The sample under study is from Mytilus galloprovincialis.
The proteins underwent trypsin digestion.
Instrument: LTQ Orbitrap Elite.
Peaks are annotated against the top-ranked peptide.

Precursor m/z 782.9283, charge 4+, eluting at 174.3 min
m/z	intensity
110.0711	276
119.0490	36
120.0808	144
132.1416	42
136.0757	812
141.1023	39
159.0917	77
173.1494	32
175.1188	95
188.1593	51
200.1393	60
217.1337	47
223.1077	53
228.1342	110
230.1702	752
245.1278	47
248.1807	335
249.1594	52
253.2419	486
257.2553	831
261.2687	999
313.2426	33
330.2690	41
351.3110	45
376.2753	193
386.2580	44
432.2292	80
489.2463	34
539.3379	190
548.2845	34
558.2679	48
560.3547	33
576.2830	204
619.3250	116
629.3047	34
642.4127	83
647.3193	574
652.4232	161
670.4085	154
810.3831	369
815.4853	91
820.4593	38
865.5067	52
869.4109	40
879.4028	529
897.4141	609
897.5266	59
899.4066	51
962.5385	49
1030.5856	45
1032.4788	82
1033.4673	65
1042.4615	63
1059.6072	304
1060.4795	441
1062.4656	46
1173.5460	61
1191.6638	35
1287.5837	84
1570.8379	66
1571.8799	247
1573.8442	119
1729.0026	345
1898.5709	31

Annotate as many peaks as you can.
{"376.2753": "y1 +K[+229.1629]", "539.3379": "y2 +Y", "652.4232": "y3 +L", "815.4853": "y4 +Y", "1059.6072": "y6 +PF", "1729.0026": "y10", "432.2292": "b2 +[+229.1629]-SD", "489.2463": "b3 +G", "576.2830": "b4 +S", "647.3193": "b5 +A", "810.3831": "b6 +Y", "897.4141": "b7 +S", "1060.4795": "b8 +Y", "558.2679": "b4-H2O", "629.3047": "b5-H2O", "879.4028": "b7-H2O", "1042.4615": "b8-H2O", "548.2845": "a4", "619.3250": "a5", "1032.4788": "a8", "200.1393": "internal-IN-CO", "217.1337": "internal-PF-CO", "228.1342": "internal-IN", "245.1278": "internal-PF", "670.4085": "internal-PTNK[+229.1629]", "120.0808": "Imm-F", "136.0757": "Imm-Y", "230.1702": "whole tag"}

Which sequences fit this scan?
1) [+229.1629]-SDGSAYSYINLPTNK[+229.1629]PFYLYK[+229.1629]	near certain, 99%